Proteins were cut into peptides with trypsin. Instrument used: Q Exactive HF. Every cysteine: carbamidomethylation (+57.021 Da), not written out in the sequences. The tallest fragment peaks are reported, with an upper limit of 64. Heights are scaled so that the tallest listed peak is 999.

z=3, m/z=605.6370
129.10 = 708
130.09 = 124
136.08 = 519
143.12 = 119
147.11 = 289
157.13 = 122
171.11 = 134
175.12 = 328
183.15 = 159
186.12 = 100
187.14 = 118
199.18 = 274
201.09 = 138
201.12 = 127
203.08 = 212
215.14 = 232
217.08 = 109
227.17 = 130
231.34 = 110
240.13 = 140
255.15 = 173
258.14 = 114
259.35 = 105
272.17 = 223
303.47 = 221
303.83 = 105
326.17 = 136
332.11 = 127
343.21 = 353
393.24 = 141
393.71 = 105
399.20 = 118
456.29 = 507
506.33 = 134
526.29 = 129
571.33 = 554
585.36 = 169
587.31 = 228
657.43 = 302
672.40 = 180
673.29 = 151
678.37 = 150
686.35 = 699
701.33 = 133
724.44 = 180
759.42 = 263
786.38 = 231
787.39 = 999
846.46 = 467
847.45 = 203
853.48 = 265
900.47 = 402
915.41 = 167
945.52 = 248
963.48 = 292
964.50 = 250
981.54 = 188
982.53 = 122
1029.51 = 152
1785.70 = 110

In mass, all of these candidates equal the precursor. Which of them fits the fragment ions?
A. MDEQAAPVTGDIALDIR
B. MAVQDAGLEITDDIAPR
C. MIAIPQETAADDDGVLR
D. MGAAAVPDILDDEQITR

Result: B, MAVQDAGLEITDDIAPR.

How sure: firm
Assigned peaks: 787.39 is y7, 686.35 is y6, 571.33 is y5, 456.29 is y4, 900.47 is y8, 343.21 is y3, 175.12 is y1, 786.38 is b8, 272.17 is y2, 203.08 is b2, 255.15 is y2-NH3, 915.41 is b9, 1029.51 is y9, 673.29 is b7, 332.11 is internal-TDD